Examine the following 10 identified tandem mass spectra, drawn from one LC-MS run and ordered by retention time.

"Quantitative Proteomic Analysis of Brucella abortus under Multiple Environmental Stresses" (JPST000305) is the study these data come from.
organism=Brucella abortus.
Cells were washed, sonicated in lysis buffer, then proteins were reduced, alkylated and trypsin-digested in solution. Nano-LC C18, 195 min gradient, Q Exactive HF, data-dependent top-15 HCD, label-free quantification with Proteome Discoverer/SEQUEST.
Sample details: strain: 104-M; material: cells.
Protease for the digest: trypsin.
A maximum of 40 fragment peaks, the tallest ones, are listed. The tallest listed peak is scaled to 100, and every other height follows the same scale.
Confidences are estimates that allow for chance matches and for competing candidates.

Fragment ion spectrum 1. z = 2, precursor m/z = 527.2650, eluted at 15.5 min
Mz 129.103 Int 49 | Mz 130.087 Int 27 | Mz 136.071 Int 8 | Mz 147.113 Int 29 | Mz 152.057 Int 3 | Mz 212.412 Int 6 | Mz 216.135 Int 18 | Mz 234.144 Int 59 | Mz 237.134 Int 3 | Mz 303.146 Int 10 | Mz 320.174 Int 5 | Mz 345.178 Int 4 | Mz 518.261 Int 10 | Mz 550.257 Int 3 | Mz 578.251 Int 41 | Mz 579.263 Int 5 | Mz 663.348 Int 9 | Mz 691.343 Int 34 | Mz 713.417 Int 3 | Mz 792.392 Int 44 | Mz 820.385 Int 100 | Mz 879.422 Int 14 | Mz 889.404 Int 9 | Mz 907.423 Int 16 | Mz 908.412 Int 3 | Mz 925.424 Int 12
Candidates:
* YREELESK (prob. 0.99)
PTMs: none
Calculated mass: 1052.5138 Da
Share of listed intensity explained: 91%
Bonds covered: 5 of 7
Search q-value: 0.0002
Measured neutral mass: 1052.515 Da
Identified fragments:
147.113  y(1) +K
234.144  y(2) +S
320.174  b(2) +YR
578.251  b(4) +EE
691.343  b(5) +L
820.385  b(6) +E
907.423  b(7) +S
129.103  y(1)-H2O
130.087  y(1)-NH3
216.135  y(2)-H2O
345.178  y(3)-H2O
303.146  b(2)-NH3
889.404  b(7)-H2O
663.348  a(5)
792.392  a(6)
879.422  a(7)
518.261  parent-H2O++

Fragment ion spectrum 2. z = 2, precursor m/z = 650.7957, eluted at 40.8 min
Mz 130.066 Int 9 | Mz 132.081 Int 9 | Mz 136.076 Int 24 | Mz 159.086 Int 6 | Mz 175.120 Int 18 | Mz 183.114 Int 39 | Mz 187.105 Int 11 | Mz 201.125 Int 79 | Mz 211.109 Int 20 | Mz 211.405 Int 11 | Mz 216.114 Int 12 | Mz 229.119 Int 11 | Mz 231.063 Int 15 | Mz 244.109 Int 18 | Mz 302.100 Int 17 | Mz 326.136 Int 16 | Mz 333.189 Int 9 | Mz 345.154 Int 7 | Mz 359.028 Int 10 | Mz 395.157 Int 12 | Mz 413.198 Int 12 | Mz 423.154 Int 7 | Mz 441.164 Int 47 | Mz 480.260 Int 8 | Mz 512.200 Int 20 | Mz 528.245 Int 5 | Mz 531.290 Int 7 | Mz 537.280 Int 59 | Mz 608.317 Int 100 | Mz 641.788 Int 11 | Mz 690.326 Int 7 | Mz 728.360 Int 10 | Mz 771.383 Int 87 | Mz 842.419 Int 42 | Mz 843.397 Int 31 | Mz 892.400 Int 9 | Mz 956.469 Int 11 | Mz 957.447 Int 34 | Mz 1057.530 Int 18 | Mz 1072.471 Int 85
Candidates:
* EVDDAYAGFASR (prob. 0.99)
PTMs: none
Calculated mass: 1299.5731 Da
Share of listed intensity explained: 74%
Bonds covered: 9 of 11
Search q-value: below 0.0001
Measured neutral mass: 1299.577 Da
Identified fragments:
175.120  y(1) +R
333.189  y(3) +AS
480.260  y(4) +F
537.280  y(5) +G
608.317  y(6) +A
771.383  y(7) +Y
842.419  y(8) +A
957.447  y(9) +D
1072.471  y(10) +D
229.119  b(2) +EV
413.198  y(8)-NH3++
211.109  b(2)-H2O
326.136  b(3)-H2O
441.164  b(4)-H2O
512.200  b(5)-H2O
201.125  a(2)
641.788  parent-H2O++
231.063  internal-DD
302.100  internal-DDA
136.076  Y immonium

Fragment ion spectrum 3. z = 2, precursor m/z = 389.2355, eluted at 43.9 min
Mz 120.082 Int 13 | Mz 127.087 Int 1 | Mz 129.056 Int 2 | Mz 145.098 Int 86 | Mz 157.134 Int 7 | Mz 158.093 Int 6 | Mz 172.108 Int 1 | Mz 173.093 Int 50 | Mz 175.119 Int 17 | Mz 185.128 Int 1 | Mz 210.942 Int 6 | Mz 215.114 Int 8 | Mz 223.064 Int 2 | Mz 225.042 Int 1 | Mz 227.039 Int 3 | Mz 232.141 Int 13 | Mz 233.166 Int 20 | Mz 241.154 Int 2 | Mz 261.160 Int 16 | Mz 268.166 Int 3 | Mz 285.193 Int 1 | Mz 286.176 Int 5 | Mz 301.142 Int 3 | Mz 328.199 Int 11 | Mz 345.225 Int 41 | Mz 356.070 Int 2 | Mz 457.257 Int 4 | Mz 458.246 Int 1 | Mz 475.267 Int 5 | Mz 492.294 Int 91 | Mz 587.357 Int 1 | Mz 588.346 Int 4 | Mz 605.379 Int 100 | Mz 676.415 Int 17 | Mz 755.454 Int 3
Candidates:
* TALFLGR (prob. 0.99)
PTMs: none
Calculated mass: 776.4545 Da
Share of listed intensity explained: 94%
Bonds covered: 6 of 6
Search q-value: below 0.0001
Measured neutral mass: 776.456 Da
Identified fragments:
175.119  y(1) +R
232.141  y(2) +G
345.225  y(3) +L
492.294  y(4) +F
605.379  y(5) +L
676.415  y(6) +A
173.093  b(2) +TA
286.176  b(3) +L
158.093  y(1)-NH3
215.114  y(2)-NH3
328.199  y(3)-NH3
475.267  y(4)-NH3
588.346  y(5)-NH3
268.166  b(3)-H2O
145.098  a(2)
157.134  internal-AL-CO
185.128  internal-AL
233.166  internal-LF-CO
261.160  internal-LF
120.082  F immonium

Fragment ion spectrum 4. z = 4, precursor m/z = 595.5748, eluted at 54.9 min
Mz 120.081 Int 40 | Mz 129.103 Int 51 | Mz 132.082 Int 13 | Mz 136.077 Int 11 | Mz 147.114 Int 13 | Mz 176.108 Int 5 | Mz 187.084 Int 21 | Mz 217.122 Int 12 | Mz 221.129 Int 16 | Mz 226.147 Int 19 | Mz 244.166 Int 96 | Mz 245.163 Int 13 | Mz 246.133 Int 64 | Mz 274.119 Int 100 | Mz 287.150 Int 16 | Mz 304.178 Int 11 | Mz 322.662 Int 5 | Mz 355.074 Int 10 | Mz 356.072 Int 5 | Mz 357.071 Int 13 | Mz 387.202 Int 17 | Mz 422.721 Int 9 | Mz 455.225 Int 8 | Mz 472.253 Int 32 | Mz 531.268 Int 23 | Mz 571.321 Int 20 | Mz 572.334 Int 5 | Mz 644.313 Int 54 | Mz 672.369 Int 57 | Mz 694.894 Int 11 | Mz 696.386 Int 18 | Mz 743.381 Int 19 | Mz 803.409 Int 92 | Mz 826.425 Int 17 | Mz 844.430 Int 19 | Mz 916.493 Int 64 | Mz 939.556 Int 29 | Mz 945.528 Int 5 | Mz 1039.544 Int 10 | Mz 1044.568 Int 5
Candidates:
* FRPQDVTFTGYKPGTIVIDPK (prob. 0.90)
PTMs: none
Calculated mass: 2378.2634 Da
Share of listed intensity explained: 38%
Bonds covered: 8 of 20
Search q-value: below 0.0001
Measured neutral mass: 2378.270 Da
Identified fragments:
147.114  y(1) +K
244.166  y(2) +P
939.556  y(9)
694.894  y(13)++
304.178  b(2) +FR
644.313  b(5) +PQD
322.662  b(5)++
743.381  b(6) +V
844.430  b(7) +T
422.721  b(7)++
129.103  y(1)-H2O
287.150  b(2)-NH3
826.425  b(7)-H2O
120.081  F immonium
136.077  Y immonium

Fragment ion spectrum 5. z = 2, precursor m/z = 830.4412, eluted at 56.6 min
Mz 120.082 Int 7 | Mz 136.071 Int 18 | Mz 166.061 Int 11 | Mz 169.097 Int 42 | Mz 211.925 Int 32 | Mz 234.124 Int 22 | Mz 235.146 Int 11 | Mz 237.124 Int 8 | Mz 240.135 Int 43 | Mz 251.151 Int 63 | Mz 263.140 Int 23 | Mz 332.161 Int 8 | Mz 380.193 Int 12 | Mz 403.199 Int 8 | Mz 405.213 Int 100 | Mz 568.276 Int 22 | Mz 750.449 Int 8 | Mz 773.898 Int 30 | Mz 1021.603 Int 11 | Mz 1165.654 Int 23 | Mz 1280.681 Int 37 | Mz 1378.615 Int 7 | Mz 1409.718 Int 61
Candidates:
* LHEDGSATVLSYVIR (prob. 0.90)
PTMs: none
Calculated mass: 1658.8628 Da
Share of listed intensity explained: 46%
Bonds covered: 6 of 14
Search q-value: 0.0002
Measured neutral mass: 1658.868 Da
Identified fragments:
750.449  y(6)
1021.603  y(9) +ATV
1165.654  y(11) +GS
1280.681  y(12) +D
1409.718  y(13) +E
773.898  y(14)++ +H
251.151  b(2) +LH
380.193  b(3) +E
235.146  internal-YV-CO
263.140  internal-YV

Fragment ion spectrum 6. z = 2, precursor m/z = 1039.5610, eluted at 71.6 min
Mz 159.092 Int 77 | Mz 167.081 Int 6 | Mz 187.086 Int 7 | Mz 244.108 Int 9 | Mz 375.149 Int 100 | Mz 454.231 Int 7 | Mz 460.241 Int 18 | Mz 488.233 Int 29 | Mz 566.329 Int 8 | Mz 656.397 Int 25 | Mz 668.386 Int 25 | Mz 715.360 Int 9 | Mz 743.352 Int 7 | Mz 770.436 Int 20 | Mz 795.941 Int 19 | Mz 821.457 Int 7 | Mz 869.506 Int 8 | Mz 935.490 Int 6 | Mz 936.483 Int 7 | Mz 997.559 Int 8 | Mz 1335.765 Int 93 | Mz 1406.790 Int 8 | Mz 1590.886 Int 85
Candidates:
* MGWLPSAPQLQVNPLEVAK (prob. 0.90)
PTMs: none
Calculated mass: 2077.1030 Da
Share of listed intensity explained: 91%
Bonds covered: 8 of 18
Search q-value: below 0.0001
Measured neutral mass: 2077.107 Da
Identified fragments:
656.397  y(6)
770.436  y(7) +N
869.506  y(8) +V
997.559  y(9) +Q
1335.765  y(12) +PQL
668.386  y(12)++
1406.790  y(13) +A
1590.886  y(15) +PS
795.941  y(15)++
375.149  b(3) +MGW
488.233  b(4) +L
743.352  b(7) +PSA
715.360  a(7)
244.108  internal-GW
454.231  internal-NPLE
566.329  internal-PQLQV
159.092  W immonium

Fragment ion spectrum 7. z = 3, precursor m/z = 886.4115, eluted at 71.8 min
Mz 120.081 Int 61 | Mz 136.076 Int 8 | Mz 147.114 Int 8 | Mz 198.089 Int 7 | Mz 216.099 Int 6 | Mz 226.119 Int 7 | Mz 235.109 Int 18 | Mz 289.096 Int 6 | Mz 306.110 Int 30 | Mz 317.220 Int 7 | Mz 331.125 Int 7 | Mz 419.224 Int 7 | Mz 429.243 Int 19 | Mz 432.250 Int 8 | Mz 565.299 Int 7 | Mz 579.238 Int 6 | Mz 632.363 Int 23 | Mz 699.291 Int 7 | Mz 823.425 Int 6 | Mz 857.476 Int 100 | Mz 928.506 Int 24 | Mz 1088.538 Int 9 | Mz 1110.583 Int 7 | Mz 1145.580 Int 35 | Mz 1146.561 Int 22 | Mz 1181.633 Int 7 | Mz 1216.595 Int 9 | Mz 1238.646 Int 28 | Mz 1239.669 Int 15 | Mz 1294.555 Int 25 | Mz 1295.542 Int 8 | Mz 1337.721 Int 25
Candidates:
* MGFGWGTNLTNDFAGC(cam)APQSIDGLK (prob. 0.90)
PTMs: carbamidomethylation on C16
Calculated mass: 2656.2050 Da
Share of listed intensity explained: 65%
Bonds covered: 11 of 24
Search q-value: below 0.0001
Measured neutral mass: 2656.213 Da
Identified fragments:
147.114  y(1) +K
317.220  y(3) +GL
432.250  y(4) +D
632.363  y(6) +SI
857.476  y(8) +PQ
429.243  y(8)++
928.506  y(9) +A
1088.538  y(10) +C(cam)
1145.580  y(11) +G
1216.595  y(12) +A
579.238  b(5)
1294.555  b(12)
198.089  internal-TN-H2O
216.099  internal-TN
226.119  internal-PQ
289.096  internal-AGC(cam)
331.125  internal-TND
120.081  F immonium

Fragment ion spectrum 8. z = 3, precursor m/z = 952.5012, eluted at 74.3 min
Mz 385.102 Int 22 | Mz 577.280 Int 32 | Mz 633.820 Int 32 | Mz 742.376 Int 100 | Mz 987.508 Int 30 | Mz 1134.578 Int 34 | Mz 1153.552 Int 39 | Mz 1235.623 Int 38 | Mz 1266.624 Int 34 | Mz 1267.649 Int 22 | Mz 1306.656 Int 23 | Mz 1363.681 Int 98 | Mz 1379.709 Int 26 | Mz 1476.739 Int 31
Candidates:
* IREEVDPEANIILGATFDEGLEGVIR (prob. 0.90)
PTMs: none
Calculated mass: 2854.4713 Da
Share of listed intensity explained: 87%
Bonds covered: 9 of 25
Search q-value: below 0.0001
Measured neutral mass: 2854.482 Da
Identified fragments:
987.508  y(9)
1134.578  y(10) +F
1235.623  y(11) +T
1306.656  y(12) +A
1363.681  y(13) +G
742.376  b(6)
1153.552  b(10)
577.280  b(10)++
1266.624  b(11) +I
633.820  b(11)++
1379.709  b(12) +I

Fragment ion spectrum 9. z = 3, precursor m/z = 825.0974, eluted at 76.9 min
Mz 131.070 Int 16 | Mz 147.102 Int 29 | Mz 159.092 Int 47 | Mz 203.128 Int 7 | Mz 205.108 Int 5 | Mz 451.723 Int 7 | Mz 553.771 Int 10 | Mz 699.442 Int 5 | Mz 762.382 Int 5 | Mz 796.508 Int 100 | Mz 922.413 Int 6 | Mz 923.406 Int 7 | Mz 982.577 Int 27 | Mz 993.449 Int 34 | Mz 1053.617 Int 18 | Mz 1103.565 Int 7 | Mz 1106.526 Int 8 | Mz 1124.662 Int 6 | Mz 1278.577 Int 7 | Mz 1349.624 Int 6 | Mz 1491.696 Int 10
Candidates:
* (pyro)-QIEGHTIC(cam)ALGDAAAWPIQGLIR (prob. 0.90)
PTMs: cyclisation to pyroglutamate on the N-terminus and carbamidomethylation on C8
Calculated mass: 2472.2584 Da
Share of listed intensity explained: 70%
Bonds covered: 9 of 22
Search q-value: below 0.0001
Measured neutral mass: 2472.270 Da
Identified fragments:
796.508  y(7)
1053.617  y(9) +AW
1124.662  y(10) +A
762.382  b(7)
922.413  b(8) +C(cam)
993.449  b(9) +A
1106.526  b(10) +L
553.771  b(10)++
1278.577  b(12) +GD
1349.624  b(13) +A
1491.696  b(15) +AA
159.092  W immonium

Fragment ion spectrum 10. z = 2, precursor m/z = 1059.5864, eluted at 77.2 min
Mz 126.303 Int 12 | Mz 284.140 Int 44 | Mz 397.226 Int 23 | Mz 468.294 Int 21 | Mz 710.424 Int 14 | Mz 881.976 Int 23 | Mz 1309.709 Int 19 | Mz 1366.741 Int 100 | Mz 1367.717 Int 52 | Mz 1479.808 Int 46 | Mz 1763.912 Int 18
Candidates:
* LLEPWLGSGLNIDELPVPR (prob. 0.90)
PTMs: none
Calculated mass: 2117.1521 Da
Share of listed intensity explained: 78%
Bonds covered: 6 of 18
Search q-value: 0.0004
Measured neutral mass: 2117.158 Da
Identified fragments:
468.294  y(4)
710.424  y(6) +EL
1309.709  y(12)
1366.741  y(13) +G
1479.808  y(14) +L
881.976  y(16)++ +PW
284.140  internal-PW
397.226  internal-PWL